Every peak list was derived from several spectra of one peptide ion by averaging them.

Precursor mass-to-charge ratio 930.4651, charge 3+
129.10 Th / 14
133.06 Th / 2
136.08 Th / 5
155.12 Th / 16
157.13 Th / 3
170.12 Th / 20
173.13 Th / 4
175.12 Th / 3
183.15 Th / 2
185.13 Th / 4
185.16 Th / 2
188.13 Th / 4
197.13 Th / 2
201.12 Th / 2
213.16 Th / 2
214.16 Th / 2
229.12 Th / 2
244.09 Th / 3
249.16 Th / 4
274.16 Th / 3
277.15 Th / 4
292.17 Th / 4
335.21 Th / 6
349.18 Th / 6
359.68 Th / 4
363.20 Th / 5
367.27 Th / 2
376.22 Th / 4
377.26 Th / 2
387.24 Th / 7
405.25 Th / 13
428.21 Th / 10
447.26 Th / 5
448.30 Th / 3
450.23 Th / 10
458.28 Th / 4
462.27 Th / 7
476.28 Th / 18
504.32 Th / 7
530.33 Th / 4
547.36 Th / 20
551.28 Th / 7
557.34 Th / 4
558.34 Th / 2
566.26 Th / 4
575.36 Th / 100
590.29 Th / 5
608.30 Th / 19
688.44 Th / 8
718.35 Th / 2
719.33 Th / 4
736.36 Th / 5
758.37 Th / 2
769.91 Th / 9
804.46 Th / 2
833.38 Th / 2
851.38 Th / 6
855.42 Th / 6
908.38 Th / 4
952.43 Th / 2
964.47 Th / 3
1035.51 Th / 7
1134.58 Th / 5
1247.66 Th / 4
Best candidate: M[Oxidation]TTGQLNMTEKKYIVALDQGTTSSR (70%) / MTTGQLNM[Oxidation]TEKKYIVALDQGTTSSR (30%)
The fragments leave the site open.
Ions assigned for the leading candidate: [(608.30, "y6+"), (405.25, "KYI internal"), (450.23, "y4+"), (428.21, "ALDQ internal"), (769.91, "y14++"), (504.32, "KYIV internal"), (1035.51, "y10+"), (551.28, "y5+"), (851.38, "y8+"), (349.18, "y3+"), (736.36, "y7+"), (590.29, "y6-H2O+"), (447.26, "YIVA internal"), (1134.58, "y11+"), (136.08, "immonium Y"), (376.22, "YIV internal"), (359.68, "y7-H2O++"), (719.33, "y7-NH3+"), (1247.66, "y12+"), (964.47, "y9+"), (175.12, "y1+"), (718.35, "y7-H2O+"), (833.38, "y8-H2O+")]

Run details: Sample from Escherichia coli. The data were collected using HCD fragmentation.